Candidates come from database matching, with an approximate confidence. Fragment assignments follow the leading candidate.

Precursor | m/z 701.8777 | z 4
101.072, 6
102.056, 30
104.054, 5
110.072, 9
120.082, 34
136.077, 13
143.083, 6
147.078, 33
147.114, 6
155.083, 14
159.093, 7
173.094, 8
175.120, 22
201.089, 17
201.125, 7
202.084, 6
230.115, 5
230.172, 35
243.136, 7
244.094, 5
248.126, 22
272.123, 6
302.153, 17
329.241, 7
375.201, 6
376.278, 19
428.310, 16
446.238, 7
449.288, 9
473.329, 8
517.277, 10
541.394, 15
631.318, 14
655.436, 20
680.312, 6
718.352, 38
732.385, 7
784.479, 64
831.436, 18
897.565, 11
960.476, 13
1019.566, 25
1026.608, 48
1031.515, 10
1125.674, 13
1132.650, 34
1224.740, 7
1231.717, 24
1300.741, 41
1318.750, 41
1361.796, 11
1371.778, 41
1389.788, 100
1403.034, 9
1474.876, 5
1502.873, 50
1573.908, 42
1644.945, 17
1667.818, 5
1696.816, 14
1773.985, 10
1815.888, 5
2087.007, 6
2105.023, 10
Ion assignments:
102.056 immonium E
104.054 immonium M
143.083 AA internal
173.094 AE-CO internal
175.120 y1
201.089 AE internal
201.125 LS internal
202.084 SN internal
230.172 intact tag
243.136 EL internal
272.123 AAE internal
375.201 y3
446.238 y4
517.277 y5
631.318 y6
718.352 y7
831.436 y8
960.476 y9
1019.566 b5
1031.515 y10
1132.650 b6
1231.717 b7
1300.741 b8-H2O
1318.750 b8
1361.796 a9
1371.778 b9-H2O
1389.788 b9
1474.876 a10
1502.873 b10
1573.908 b11
1644.945 b12
1773.985 b13
Sequence: (+229.16)-MN(+0.98)K(+229.16)GELVSAIAAEAELSNAAAER
Est. probability: 0.95
PTMs: a TMT 6/10/11-plex tag on the N-terminus, deamidation on N2 and a TMT 6/10/11-plex tag on K3 | Chemical formula: C113[13C]8H204N30[15N]2O41S | Theoretical neutral mass: 2803.4792 Da | Mass error: +0.9 ppm | Share of listed intensity explained: 60% | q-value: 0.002 | Observed mass: 2803.482 Da | Stretches of unproven order: M1-E5, A21-E22

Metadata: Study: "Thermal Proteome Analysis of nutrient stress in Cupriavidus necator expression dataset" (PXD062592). Species sampled: Cupriavidus necator H16. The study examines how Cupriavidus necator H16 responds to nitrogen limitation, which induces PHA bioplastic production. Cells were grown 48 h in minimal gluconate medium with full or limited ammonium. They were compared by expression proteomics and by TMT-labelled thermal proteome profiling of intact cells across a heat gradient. Sample details: strain: H16; material: cells. Cleaved with trypsin. MS/MS acquired on Q Exactive. Note that fragments of known charge are reported as if singly charged.